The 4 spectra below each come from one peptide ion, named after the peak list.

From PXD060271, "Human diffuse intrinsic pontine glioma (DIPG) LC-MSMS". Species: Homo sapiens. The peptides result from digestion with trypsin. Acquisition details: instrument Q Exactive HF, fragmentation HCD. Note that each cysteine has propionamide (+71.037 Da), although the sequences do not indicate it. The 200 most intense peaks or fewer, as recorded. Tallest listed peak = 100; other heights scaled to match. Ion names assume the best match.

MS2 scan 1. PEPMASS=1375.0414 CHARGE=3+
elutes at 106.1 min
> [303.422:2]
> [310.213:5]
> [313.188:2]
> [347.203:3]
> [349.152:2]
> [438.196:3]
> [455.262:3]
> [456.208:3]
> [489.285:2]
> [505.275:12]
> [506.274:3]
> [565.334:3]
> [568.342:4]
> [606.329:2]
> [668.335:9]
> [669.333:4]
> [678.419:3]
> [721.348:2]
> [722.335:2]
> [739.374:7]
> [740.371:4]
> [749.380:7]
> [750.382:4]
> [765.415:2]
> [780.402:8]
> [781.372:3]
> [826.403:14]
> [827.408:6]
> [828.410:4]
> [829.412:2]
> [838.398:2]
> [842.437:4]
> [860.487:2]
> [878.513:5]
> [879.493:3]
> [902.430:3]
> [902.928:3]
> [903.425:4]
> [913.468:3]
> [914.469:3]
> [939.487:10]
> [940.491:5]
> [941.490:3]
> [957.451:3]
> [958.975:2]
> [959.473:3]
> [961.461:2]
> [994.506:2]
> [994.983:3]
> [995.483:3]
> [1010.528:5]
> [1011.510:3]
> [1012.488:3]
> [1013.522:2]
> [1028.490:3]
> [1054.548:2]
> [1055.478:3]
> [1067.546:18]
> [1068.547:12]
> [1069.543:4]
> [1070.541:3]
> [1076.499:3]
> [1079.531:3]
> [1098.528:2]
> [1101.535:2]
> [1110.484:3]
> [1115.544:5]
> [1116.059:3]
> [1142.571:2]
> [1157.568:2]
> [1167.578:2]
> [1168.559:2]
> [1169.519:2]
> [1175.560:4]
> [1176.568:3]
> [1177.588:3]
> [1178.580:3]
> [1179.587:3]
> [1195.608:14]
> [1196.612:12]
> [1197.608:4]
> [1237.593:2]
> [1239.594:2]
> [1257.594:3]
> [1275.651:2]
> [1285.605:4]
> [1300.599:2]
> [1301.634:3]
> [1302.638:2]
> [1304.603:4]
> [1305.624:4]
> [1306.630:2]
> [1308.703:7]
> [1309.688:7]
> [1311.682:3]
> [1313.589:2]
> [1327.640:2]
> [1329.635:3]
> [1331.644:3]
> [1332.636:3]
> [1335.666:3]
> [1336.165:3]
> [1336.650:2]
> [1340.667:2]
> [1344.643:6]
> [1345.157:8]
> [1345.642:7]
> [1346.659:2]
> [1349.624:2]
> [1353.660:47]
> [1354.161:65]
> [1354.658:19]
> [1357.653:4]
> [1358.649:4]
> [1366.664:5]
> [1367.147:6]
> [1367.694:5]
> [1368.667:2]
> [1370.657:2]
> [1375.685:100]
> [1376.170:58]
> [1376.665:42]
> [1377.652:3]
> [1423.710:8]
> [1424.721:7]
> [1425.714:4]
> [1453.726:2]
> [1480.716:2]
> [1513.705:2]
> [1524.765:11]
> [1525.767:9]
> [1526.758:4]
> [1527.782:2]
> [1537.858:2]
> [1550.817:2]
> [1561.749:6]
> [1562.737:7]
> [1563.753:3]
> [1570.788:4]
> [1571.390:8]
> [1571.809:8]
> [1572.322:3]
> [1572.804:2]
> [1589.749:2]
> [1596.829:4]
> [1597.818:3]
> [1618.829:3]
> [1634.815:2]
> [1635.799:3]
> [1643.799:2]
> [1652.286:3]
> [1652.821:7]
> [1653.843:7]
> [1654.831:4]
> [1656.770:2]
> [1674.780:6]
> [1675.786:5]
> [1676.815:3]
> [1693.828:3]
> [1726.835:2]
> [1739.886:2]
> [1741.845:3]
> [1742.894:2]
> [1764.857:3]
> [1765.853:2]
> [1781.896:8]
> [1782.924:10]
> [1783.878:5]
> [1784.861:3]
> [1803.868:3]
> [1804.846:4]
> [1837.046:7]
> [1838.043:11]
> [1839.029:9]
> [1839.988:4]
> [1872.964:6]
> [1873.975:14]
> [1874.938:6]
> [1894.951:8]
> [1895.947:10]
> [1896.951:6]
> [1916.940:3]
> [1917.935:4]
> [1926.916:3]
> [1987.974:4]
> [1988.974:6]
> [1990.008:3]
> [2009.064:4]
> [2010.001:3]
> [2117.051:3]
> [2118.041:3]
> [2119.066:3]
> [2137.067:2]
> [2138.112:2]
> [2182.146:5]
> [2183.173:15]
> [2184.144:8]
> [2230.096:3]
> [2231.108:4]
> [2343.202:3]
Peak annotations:
1067.55 → y(11)
1195.61 → y(12)
826.40 → y(8)
1068.55 → y(11) M+1
505.28 → y(5)
1196.61 → y(12) M+1
1524.77 → y(15)
939.49 → y(9)
1895.95 → y(18) M+1
1525.77 → y(15) M+1
668.34 → y(6)
1894.95 → y(18)
1423.71 → y(14)
1781.90 → y(17)
739.37 → y(7)
1652.82 → y(16)
1424.72 → y(14) M+1
749.38 → b(6)
1308.70 → y(13)
827.41 → y(8) M+1
1561.75 → b(13)
1988.97 → y(36)-H2O(2+)
1896.95 → y(18) M+2
1674.78 → b(14)
1675.79 → b(14) M+1
1010.53 → y(10)
940.49 → y(9) M+1
1357.65 → b(12)-H2O
1197.61 → y(12) M+2
1917.94 → b(16) M+1
1069.54 → y(11) M+2
1526.76 → y(15) M+2
669.33 → y(6) M+1
1358.65 → b(12)-H2O M+1
1987.97 → b(17)
1175.56 → b(10)
1304.60 → b(11)
750.38 → b(6) M+1
740.37 → y(7) M+1
1425.71 → y(14) M+2
828.41 → y(8) M+2
903.43 → b(15)(2+) M+2
902.93 → b(15)(2+) M+1
506.27 → y(5) M+1
781.37 → b(13)(2+)
1179.59 → y(12)-NH3 M+1
1176.57 → b(10) M+1
902.43 → b(15)(2+)
1803.87 → b(15)
1076.50 → b(9)
1764.86 → y(17)-NH3
941.49 → y(9) M+2
1990.01 → y(19)-H2O
1635.80 → y(16)-NH3
347.20 → y(3)
1178.58 → y(12)-NH3
1070.54 → y(11) M+3
1916.94 → b(16)
1177.59 → y(12)-H2O
959.47 → b(16)(2+) M+1
1765.85 → y(17)-NH3 M+1
958.98 → b(16)(2+)
313.19 → int(LAQ)
1634.82 → y(16)-H2O
722.34 → y(7)-NH3
1656.77 → b(14)-H2O
1157.57 → b(10)-H2O
994.51 → b(17)(2+)
829.41 → y(8) M+3
961.46 → b(8)
Top hit: KVTEQYPDDVEAWIELAQILEQTDIQGALSAYGTATR
Confidence: 0.90
Precursor neutral mass: 4122.102 Da
Residues the ladder does not order: K1-Y6, P7-D8, A12-W13, Q18-I19, G33-T34, A35-R37

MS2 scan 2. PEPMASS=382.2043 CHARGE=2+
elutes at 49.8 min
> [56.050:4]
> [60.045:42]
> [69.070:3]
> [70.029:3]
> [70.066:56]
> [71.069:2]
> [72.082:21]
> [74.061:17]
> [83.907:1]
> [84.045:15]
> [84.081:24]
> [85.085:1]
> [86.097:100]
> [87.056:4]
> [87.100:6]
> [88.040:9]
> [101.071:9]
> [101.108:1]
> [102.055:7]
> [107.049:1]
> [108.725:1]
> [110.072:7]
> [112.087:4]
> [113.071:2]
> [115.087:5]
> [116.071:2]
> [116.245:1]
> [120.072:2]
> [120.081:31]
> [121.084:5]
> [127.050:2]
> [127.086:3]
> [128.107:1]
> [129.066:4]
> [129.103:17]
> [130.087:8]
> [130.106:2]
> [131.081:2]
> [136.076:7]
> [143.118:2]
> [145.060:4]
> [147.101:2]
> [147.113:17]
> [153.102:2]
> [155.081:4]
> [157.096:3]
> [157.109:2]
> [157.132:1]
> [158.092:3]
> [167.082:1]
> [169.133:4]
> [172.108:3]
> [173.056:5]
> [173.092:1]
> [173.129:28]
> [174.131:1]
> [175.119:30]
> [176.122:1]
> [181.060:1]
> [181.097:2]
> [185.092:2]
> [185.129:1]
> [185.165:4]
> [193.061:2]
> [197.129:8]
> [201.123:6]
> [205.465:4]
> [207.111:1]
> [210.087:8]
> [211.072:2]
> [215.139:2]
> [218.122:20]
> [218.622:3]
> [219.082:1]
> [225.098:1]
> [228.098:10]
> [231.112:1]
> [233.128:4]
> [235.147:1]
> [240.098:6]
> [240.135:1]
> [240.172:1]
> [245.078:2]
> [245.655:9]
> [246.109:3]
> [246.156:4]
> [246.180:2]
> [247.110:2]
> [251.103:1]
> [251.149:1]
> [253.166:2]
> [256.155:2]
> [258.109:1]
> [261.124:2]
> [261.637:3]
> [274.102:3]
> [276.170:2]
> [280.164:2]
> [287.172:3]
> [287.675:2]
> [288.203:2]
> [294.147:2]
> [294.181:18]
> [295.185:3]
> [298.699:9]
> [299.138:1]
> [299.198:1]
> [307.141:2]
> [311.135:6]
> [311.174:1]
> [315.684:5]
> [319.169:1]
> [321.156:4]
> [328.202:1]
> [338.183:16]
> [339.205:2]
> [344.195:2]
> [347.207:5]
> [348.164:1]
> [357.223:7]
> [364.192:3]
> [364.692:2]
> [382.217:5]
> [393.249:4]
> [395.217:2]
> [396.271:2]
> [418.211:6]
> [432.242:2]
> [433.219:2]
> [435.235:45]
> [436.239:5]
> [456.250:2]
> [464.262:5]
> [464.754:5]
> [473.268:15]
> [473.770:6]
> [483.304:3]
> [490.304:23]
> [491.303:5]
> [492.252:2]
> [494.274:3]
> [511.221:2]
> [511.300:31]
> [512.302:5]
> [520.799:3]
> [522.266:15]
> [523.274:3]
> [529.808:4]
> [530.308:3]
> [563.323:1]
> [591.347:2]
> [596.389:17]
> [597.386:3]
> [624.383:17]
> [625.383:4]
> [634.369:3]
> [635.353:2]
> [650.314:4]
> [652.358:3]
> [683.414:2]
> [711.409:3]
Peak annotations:
70.07 → imm(P)
120.08 → imm(F)
84.08 → imm(K-NH3)
490.30 → y(4)
72.08 → imm(V)
294.18 → y(2)
129.10 → y(1)-H2O
74.06 → imm(T)
147.11 → y(1)
88.04 → a(1)
245.66 → y(4)(2+)
130.09 → y(1)-NH3
491.30 → y(4) M+1
173.06 → b(2)
121.08 → imm(F) M+1
315.68 → y(6)-H2O(2+)
393.25 → y(3)
145.06 → a(2)
246.16 → y(4)(2+) M+1
274.10 → b(3)
295.19 → y(2) M+1
246.11 → a(3)
287.17 → y(5)-H2O(2+)
276.17 → y(2)-H2O
591.35 → y(5)
344.20 → int(PVF)
130.11 → y(1)-H2O M+1
287.68 → y(5)-H2O(2+) M+1
71.07 → imm(P) M+1
101.11 → imm(K)
85.09 → imm(K-NH3) M+1
Top hit: DGTPVFK
Confidence: 0.95
Precursor neutral mass: 762.394 Da
Residues the ladder does not order: D1-G2

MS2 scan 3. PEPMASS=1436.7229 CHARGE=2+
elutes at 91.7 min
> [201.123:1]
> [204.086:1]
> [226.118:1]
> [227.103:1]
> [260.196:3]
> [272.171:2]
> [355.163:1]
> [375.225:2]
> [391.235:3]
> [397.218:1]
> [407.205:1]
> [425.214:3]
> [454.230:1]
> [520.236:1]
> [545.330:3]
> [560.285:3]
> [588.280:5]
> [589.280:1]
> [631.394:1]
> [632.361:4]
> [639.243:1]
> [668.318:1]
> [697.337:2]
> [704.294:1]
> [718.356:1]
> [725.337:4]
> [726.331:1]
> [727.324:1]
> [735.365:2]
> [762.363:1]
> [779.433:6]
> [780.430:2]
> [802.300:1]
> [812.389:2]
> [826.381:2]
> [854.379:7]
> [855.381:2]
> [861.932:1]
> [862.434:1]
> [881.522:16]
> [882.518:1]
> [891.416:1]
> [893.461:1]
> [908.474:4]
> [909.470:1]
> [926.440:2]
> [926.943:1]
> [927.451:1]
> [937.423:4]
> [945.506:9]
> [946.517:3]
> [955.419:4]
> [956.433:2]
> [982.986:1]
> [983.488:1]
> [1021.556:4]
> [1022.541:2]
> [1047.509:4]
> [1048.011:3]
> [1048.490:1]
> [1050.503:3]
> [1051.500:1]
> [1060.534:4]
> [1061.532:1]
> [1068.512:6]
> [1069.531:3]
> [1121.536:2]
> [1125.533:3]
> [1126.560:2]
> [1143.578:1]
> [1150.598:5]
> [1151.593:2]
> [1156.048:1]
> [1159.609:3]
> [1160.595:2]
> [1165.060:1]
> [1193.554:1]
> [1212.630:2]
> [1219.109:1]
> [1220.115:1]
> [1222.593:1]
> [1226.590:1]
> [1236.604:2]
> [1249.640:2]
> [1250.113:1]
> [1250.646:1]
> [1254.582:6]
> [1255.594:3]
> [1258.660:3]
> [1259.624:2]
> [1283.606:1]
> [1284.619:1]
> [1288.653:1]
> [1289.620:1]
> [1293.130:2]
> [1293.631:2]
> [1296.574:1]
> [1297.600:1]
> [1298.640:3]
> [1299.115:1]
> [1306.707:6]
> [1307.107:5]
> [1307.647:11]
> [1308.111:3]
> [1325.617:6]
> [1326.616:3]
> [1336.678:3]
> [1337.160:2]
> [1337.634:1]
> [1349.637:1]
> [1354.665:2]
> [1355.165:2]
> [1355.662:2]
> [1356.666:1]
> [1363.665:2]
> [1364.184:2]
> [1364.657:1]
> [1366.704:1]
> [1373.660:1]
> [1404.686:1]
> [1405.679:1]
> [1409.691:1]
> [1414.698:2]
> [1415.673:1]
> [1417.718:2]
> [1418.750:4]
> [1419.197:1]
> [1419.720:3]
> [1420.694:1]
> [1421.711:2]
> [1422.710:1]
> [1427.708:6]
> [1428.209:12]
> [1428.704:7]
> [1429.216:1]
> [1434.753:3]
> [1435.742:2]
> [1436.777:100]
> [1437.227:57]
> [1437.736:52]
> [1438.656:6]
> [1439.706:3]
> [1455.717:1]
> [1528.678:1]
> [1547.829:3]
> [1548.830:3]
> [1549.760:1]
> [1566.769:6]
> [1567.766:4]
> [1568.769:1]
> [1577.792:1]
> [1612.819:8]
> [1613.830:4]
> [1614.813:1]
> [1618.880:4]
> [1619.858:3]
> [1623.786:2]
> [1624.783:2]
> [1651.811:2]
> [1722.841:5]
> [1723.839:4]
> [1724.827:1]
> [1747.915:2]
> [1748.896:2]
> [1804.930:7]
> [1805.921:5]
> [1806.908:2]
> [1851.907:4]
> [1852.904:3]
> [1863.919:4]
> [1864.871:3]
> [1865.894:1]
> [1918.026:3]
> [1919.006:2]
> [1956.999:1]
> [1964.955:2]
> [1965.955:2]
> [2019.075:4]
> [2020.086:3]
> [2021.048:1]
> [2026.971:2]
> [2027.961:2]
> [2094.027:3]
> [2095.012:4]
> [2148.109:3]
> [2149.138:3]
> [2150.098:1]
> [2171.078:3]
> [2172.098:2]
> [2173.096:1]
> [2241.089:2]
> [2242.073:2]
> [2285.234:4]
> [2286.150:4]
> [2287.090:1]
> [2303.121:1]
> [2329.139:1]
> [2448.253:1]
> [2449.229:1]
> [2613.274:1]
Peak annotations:
1428.21 → parent-NH3(2+)
1804.93 → y(17)
854.38 → b(7)
1428.70 → parent-NH3(2+) M+1
1306.71 → y(12)
1427.71 → parent-H2O(2+)
1254.58 → b(11)
1566.77 → b(14)
1068.51 → b(9)
1325.62 → b(12)
779.43 → y(7)
1150.60 → y(10)
1805.92 → y(17) M+1
588.28 → b(5)
1722.84 → b(16)
1307.11 → b(24)(2+)
1723.84 → b(16) M+1
632.36 → y(6)
1618.88 → y(15)
2019.08 → y(19)
955.42 → b(8)
908.47 → y(8)
1021.56 → y(9)
725.34 → b(6)
1567.77 → b(14) M+1
937.42 → b(8)-H2O
1851.91 → b(17)
1047.51 → b(19)(2+)
2094.03 → b(19)
2020.09 → y(19) M+1
1852.90 → b(17) M+1
560.29 → a(5)
545.33 → y(5)
1050.50 → b(9)-H2O
260.20 → y(2)
1255.59 → b(11) M+1
425.21 → b(4)
1548.83 → y(14) M+1
1326.62 → b(12) M+1
1048.01 → b(19)(2+) M+1
1547.83 → y(14)
2148.11 → y(20)
1336.68 → y(24)(2+)
1125.53 → b(10)
1434.75 → y(13)
1918.03 → y(18)
1298.64 → b(24)-NH3(2+)
1964.96 → b(18)
1355.17 → b(25)-H2O(2+) M+1
1151.59 → y(10) M+1
375.23 → y(3)
1965.96 → b(18) M+1
855.38 → b(7) M+1
1417.72 → y(13)-NH3
1293.63 → y(23)(2+) M+1
1249.64 → b(23)(2+)
926.44 → b(17)(2+)
1354.67 → b(25)-H2O(2+)
2241.09 → b(20)
1363.67 → b(25)(2+)
1355.66 → b(25)-H2O(2+) M+2
1624.78 → b(15) M+1
1623.79 → b(15)
826.38 → a(7)
1293.13 → y(23)(2+)
780.43 → y(7) M+1
812.39 → b(15)(2+)
1747.92 → y(16)
861.93 → b(16)(2+)
1051.50 → b(9)-H2O M+1
2613.27 → b(24)
1429.22 → parent-NH3(2+) M+2
909.47 → y(8) M+1
926.94 → b(17)(2+) M+1
1420.69 → b(13)-H2O
983.49 → b(18)(2+) M+1
1156.05 → b(21)-NH3(2+)
407.21 → b(4)-H2O
927.45 → b(17)(2+) M+2
982.99 → b(18)(2+)
1284.62 → y(23)-NH3(2+)
1549.76 → b(14)-NH3
1568.77 → b(14) M+2
397.22 → a(4)
201.12 → b(2)
589.28 → b(5) M+1
2448.25 → y(22)
862.43 → b(16)(2+) M+1
Top hit: SISHYHETLGEALQGVELEFSGLDIK
Confidence: 0.99
Precursor neutral mass: 2871.431 Da
Residues the ladder does not order: S1-I2, G22-L23

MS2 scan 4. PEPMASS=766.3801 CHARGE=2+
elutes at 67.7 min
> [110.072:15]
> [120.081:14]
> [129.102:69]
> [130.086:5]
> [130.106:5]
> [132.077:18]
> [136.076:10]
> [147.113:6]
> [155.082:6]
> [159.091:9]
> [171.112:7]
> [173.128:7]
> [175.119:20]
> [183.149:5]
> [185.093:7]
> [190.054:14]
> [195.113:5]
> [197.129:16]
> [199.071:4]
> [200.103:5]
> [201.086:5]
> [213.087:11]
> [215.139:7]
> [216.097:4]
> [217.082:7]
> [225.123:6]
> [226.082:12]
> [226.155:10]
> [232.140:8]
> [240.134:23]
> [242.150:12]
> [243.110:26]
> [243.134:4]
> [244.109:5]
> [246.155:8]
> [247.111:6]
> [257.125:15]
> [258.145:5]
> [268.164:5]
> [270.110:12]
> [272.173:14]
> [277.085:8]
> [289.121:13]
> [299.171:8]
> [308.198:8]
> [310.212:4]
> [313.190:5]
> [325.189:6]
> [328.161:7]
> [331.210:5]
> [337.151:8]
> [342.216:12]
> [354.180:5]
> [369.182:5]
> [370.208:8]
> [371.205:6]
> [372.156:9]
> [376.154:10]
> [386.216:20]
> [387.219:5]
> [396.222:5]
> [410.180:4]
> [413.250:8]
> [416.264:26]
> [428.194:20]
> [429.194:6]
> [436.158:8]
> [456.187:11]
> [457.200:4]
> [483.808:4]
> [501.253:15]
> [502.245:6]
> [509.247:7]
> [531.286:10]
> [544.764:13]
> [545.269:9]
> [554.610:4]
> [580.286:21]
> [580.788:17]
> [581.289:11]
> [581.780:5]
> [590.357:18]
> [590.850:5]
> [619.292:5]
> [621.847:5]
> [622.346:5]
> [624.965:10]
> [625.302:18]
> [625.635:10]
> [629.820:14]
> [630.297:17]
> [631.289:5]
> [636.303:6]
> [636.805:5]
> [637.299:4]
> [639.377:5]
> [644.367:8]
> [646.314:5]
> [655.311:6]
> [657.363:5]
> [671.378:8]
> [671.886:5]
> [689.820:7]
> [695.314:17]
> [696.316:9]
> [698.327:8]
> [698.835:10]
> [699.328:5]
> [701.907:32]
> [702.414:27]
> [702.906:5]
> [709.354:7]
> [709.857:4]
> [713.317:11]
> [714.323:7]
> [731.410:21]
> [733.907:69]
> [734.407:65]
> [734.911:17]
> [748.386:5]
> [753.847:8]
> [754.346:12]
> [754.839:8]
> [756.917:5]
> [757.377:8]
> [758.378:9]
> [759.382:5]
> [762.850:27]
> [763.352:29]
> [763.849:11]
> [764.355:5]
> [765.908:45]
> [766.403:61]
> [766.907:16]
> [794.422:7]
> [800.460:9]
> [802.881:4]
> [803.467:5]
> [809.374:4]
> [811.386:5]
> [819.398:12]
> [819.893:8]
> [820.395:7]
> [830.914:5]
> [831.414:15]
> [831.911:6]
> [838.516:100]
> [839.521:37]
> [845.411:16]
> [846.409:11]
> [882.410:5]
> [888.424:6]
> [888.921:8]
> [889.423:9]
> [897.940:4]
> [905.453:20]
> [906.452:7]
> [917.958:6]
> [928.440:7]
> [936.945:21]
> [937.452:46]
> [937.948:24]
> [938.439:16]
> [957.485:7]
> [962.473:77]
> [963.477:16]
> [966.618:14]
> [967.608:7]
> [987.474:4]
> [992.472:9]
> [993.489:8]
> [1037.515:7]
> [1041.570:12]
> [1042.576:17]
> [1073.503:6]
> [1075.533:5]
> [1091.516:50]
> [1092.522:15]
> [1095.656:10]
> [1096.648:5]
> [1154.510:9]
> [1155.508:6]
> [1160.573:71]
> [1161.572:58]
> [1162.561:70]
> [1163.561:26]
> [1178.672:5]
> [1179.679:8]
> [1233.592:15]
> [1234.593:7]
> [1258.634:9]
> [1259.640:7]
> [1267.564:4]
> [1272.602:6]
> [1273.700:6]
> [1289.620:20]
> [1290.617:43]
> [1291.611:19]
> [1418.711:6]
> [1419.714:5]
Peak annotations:
962.47 → y(9)
1162.56 → y(11)
1091.52 → y(10)
1290.62 → y(13)
1163.56 → y(11) M+1
416.26 → y(4)
731.41 → y(7)
905.45 → y(8)
175.12 → y(1)
1291.61 → y(13) M+1
963.48 → y(9) M+1
1092.52 → y(10) M+1
1233.59 → y(12)
342.22 → y(3)-NH3
242.15 → b(3)
531.29 → y(5)
299.17 → b(4)
757.38 → parent-H2O(2+)
370.21 → b(5)
644.37 → y(6)
246.16 → y(2)
1234.59 → y(12) M+1
906.45 → y(8) M+1
1073.50 → y(10)-H2O
888.42 → y(8)-NH3
1272.60 → y(13)-H2O
200.10 → int(GAA)
581.78 → y(11)(2+)
313.19 → int(ALGA)
637.30 → y(13)-NH3(2+)
Top hit: GALGAAEGCSLDGLAR
Confidence: 0.99
Precursor neutral mass: 1530.746 Da
Residues the ladder does not order: G1-L3, G13-L14